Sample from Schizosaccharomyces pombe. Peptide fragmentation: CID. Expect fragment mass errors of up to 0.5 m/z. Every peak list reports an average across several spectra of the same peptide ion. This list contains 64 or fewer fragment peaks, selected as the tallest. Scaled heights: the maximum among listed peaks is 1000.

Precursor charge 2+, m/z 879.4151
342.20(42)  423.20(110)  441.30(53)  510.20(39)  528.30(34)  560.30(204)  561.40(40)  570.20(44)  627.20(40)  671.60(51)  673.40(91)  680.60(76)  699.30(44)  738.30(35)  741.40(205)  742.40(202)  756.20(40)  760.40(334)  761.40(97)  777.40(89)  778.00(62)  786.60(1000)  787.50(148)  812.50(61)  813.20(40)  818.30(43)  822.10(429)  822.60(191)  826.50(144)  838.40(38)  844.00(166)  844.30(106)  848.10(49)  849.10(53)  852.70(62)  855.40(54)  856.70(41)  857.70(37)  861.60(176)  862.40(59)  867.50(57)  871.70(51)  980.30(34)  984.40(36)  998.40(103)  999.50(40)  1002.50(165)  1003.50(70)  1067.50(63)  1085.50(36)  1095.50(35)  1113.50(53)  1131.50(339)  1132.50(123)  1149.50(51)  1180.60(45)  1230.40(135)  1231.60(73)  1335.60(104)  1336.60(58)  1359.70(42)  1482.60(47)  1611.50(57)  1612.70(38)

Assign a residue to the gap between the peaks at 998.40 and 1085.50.
Difference 87.10, in line with serine (S) (residue mass 87.03).

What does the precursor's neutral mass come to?
Neutral mass: 1756.816 Da; formula: (m/z − 1.00728) × 2.

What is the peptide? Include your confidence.
DAPDEVEELSIHFEK
Confidence in the match: confident

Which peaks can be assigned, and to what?
423.20  y3+
510.20  b5-H2O+
528.30  b5+
560.30  y4+
561.40  y4+ iso1
627.20  b6+
673.40  y5+
738.30  b7-H2O+
756.20  b7+
760.40  y6+
761.40  y6+ iso1
777.40  y13-H2O++
786.60  y13++
822.10  y14++
855.40  y7-H2O+
980.30  b9-H2O+
984.40  y8-H2O+
998.40  b9+
999.50  b9+ iso1
1002.50  y8+
1003.50  y8+ iso1
1067.50  b10-H2O+
1085.50  b10+
1113.50  y9-H2O+
1131.50  y9+
1132.50  y9+ iso1
1180.60  b11-H2O+
1335.60  b12+
1336.60  b12+ iso1
1359.70  y11+
1482.60  b13+

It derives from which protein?
Argininosuccinate synthase (arg12, O94354), residues 216 to 230.

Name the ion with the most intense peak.
m/z 786.60 = y13++; the last 13 residues (PDEVEELSIHFEK), charge 2+.